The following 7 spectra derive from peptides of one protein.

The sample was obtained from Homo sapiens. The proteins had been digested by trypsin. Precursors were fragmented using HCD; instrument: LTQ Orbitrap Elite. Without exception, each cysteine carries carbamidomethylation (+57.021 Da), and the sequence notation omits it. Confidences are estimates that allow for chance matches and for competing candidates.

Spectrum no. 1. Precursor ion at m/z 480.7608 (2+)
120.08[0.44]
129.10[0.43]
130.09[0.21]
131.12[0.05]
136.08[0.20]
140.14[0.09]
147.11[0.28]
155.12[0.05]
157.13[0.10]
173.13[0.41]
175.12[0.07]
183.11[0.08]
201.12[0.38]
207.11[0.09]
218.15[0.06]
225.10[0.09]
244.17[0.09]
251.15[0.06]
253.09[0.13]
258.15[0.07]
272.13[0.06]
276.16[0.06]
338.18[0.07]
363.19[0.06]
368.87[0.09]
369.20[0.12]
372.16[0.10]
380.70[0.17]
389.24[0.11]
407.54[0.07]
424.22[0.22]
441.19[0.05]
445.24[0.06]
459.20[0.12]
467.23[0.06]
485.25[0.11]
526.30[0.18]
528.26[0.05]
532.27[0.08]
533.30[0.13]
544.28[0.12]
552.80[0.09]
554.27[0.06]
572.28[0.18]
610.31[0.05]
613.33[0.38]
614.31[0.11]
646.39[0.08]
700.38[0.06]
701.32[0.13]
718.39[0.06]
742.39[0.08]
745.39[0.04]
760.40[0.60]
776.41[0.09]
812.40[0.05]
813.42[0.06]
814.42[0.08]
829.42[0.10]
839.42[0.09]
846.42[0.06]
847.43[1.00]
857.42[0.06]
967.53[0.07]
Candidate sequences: {"LSFSHIEK": "secure"}
Annotated peaks: 147.11 y1, 276.16 y2, 389.24 y3, 526.30 y4, 613.33 y5, 760.40 y6, 380.70 y6 2+, 847.43 y7, 424.22 y7 2+, 201.12 b2, 572.28 b5, 814.42 b7, 129.10 y1-H2O, 130.09 y1-NH3, 258.15 y2-H2O, 742.39 y6-H2O, 829.42 y7-H2O, 183.11 b2-H2O, 554.27 b5-H2O, 173.13 a2, 225.10 int(SH), 251.15 int(HI), 338.18 int(SHI), 372.16 int(FSH), 459.20 int(SFSH), 467.23 int(SHIE), 485.25 int(FSHI), 120.08 imm. F

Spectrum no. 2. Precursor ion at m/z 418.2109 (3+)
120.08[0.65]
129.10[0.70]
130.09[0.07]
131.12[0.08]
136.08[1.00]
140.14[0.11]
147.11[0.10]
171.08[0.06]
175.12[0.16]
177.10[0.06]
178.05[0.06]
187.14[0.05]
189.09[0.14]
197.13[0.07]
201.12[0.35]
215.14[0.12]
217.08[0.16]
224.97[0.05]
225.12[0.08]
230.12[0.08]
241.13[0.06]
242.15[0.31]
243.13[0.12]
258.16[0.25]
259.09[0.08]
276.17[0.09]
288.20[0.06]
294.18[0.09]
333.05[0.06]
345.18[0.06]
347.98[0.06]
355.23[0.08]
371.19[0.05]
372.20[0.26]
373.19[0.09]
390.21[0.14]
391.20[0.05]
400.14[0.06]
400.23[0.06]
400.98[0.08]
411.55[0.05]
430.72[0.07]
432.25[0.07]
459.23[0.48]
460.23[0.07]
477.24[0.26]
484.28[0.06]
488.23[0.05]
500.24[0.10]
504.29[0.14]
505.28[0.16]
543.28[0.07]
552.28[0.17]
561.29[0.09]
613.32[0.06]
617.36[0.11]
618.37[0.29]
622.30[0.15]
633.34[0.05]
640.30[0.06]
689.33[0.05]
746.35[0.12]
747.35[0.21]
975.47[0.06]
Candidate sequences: {"IQLEEYSNTR": "secure"}
Annotated peaks: 175.12 y1, 276.17 y2, 390.21 y3, 477.24 y4, 640.30 y5, 242.15 b2, 355.23 b3, 484.28 b4, 613.32 b5, 258.16 y2-H2O, 372.20 y3-H2O, 373.19 y3-NH3, 459.23 y4-H2O, 230.12 y4-H2O 2+, 622.30 y5-H2O, 225.12 b2-NH3, 371.19 int(QLE), 500.24 int(QLEE), 136.08 imm. Y

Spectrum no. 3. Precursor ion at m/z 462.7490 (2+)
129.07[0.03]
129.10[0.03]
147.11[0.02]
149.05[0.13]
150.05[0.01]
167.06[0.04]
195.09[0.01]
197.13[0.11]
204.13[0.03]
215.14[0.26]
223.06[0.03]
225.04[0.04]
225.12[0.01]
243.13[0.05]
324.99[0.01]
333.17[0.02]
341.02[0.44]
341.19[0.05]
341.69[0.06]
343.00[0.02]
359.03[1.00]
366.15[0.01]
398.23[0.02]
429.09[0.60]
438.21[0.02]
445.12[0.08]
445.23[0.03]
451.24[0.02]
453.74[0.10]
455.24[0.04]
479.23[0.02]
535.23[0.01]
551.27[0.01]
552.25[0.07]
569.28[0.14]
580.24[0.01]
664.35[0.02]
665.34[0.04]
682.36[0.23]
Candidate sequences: {"EILNNHGK": "secure"}
Annotated peaks: 147.11 y1, 204.13 y2, 341.19 y3, 455.24 y4, 569.28 y5, 682.36 y6, 341.69 y6 2+, 398.23 y7 2+, 243.13 b2, 129.10 y1-H2O, 438.21 y4-NH3, 552.25 y5-NH3, 665.34 y6-NH3, 333.17 y6-NH3 2+, 225.12 b2-H2O, 215.14 a2, 453.74 parent-H2O 2+, 366.15 int(NNH), 479.23 int(LNNH)

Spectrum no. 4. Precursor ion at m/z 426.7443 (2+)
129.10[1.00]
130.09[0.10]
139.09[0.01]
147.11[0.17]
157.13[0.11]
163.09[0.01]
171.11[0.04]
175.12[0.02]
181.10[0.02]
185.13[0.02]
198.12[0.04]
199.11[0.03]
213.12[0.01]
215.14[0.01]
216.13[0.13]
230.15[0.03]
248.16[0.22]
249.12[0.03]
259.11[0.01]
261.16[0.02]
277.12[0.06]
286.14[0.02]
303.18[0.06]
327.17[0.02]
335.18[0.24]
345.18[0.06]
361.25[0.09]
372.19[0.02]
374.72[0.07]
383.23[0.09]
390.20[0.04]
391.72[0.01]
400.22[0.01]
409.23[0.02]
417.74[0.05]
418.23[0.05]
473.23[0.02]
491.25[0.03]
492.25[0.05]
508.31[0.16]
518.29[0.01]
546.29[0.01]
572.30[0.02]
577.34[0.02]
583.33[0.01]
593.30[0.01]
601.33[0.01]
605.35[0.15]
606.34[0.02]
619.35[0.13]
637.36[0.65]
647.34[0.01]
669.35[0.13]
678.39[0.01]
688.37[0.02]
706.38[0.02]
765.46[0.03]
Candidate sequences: {"SKEFLTK": "secure"}
Annotated peaks: 147.11 y1, 248.16 y2, 361.25 y3, 508.31 y4, 637.36 y5, 765.46 y6, 383.23 y6 2+, 216.13 b2, 345.18 b3, 492.25 b4, 706.38 b6, 129.10 y1-H2O, 130.09 y1-NH3, 230.15 y2-H2O, 619.35 y5-H2O, 374.72 y6-NH3 2+, 198.12 b2-H2O, 199.11 b2-NH3, 327.17 b3-H2O, 688.37 b6-H2O, 678.39 a6, 417.74 parent-H2O 2+, 418.23 parent-NH3 2+, 215.14 int(LT), 249.12 int(EF-CO), 259.11 int(EF-H2O), 261.16 int(FL), 277.12 int(EF), 372.19 int(EFL-H2O), 390.20 int(EFL), 491.25 int(EFLT)

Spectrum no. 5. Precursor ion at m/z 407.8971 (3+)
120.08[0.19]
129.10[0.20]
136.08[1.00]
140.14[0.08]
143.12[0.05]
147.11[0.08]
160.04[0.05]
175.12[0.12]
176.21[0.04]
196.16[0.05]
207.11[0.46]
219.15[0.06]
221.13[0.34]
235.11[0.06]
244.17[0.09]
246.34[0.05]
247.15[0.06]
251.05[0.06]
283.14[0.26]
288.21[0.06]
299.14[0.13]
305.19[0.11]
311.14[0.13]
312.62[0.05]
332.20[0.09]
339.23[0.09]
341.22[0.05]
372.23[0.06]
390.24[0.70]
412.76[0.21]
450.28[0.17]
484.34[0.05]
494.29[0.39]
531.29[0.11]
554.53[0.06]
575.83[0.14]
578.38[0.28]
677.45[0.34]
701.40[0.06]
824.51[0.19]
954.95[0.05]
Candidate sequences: {"AYYFVKFKR": "secure"}
Annotated peaks: 175.12 y1, 450.28 y3, 578.38 y4, 677.45 y5, 339.23 y5 2+, 824.51 y6, 412.76 y6 2+, 494.29 y7 2+, 575.83 y8 2+, 235.11 b2, 207.11 a2, 219.15 int(FV-CO), 247.15 int(FV), 283.14 int(YF-CO), 311.14 int(YF), 120.08 imm. F, 136.08 imm. Y

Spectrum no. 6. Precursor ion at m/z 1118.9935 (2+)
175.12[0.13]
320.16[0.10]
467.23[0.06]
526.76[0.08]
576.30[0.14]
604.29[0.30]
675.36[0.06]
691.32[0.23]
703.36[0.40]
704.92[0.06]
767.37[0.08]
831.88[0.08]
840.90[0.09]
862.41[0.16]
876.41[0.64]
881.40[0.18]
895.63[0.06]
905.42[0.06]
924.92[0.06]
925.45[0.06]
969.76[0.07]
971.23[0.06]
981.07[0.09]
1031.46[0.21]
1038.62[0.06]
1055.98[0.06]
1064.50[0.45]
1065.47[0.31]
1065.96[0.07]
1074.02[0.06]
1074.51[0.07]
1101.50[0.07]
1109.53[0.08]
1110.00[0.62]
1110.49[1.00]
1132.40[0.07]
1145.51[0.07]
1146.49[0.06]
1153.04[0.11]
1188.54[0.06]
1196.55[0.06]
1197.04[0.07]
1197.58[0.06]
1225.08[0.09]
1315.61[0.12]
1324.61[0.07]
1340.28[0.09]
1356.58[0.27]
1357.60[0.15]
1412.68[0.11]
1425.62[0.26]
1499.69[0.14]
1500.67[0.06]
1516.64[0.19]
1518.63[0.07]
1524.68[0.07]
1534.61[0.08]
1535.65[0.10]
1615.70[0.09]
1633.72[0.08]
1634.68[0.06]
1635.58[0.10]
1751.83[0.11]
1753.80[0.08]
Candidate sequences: {"TAFFHVCTQNPQDSQWDR": "secure"}
Annotated peaks: 175.12 y1, 691.32 y5, 1031.46 y8, 1145.51 y9, 1534.61 y12, 320.16 b3, 467.23 b4, 604.29 b5, 703.36 b6, 1633.72 b14, 881.40 b15 2+, 1356.58 y11-H2O, 1357.60 y11-NH3, 1516.64 y12-H2O, 1074.51 b9-H2O, 1188.54 b10-H2O, 1615.70 b14-H2O, 576.30 a5, 675.36 a6, 1110.00 parent-H2O 2+, 1110.49 parent-NH3 2+

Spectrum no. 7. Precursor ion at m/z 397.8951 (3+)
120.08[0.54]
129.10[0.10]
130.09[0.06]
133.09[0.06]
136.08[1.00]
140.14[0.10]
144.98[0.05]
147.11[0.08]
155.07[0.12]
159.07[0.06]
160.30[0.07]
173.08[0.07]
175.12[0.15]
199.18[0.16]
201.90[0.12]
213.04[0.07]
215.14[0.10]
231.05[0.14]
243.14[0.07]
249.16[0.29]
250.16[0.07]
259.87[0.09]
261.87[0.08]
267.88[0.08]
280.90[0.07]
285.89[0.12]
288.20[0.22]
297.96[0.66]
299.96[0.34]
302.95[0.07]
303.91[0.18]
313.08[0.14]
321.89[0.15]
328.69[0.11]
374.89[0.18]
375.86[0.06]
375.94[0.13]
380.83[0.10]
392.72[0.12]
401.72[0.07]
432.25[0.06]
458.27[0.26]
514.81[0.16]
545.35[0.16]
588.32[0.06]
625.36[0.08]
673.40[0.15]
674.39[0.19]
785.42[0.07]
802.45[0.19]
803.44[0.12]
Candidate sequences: {"YLLEQLKER": "secure"}
Annotated peaks: 175.12 y1, 432.25 y3, 545.35 y4, 673.40 y5, 802.45 y6, 401.72 y6 2+, 458.27 y7 2+, 514.81 y8 2+, 328.69 y5-NH3 2+, 785.42 y6-NH3, 392.72 y6-H2O 2+, 249.16 a2, 136.08 imm. Y

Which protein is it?
Cyclic GMP-AMP synthase (CGAS, Q8N884).

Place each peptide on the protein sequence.
IQLEEYSNTR (237-246), AYYFVKFKR (247-255), LSFSHIEK (377-384), EILNNHGK (385-392), YLLEQLKER (415-423), TAFFHVCTQNPQDSQWDR (440-457), SKEFLTK (500-506).

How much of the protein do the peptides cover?
Sequence coverage: 69/522 residues, 13%.